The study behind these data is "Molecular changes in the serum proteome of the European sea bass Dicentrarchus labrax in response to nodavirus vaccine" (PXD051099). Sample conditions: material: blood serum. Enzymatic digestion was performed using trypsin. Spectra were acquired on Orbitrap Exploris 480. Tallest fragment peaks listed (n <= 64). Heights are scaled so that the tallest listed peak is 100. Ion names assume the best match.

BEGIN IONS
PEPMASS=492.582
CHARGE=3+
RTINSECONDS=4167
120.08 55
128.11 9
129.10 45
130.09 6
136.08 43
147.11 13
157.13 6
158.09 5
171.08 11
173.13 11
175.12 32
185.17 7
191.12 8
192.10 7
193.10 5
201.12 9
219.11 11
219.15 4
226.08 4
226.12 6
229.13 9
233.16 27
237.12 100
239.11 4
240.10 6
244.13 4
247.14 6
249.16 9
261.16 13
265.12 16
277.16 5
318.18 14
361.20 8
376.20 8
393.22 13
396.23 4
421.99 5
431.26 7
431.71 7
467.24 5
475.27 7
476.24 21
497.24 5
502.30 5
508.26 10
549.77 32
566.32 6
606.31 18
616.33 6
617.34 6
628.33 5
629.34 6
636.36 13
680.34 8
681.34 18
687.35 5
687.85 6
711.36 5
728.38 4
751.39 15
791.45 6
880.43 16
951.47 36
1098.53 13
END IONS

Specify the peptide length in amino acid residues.
It has 11 residues.

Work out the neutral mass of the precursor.
Taking the proton mass 1.00728 off the m/z and then multiplying by 3 gives 1474.724 Da.

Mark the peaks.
{"y1 +R": 175.12, "y2 +W": 361.20, "y3 +F": 508.26, "y4 +K": 636.36, "y5 +D": 751.39, "y5++": 376.20, "y6 +E": 880.43, "y7 +A": 951.47, "y7++": 476.24, "y8 +F": 1098.53, "y8++": 549.77, "y9++ +L": 606.31, "y10++ +Y": 687.85, "b2 +TY": 265.12, "y1-NH3": 158.09, "y6-H2O++": 431.71, "y7-H2O++": 467.24, "a2": 237.12, "internal-FA-CO": 191.12, "internal-FA": 219.11, "internal-LF-CO": 233.16, "internal-DK": 244.13, "internal-YL-CO": 249.16, "internal-LF": 261.16, "internal-YL": 277.16, "imm F": 120.08, "imm Y": 136.08}

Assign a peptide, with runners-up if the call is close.
TYLFAEDKFWR
Chance of being right: 99%

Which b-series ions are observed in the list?
b2.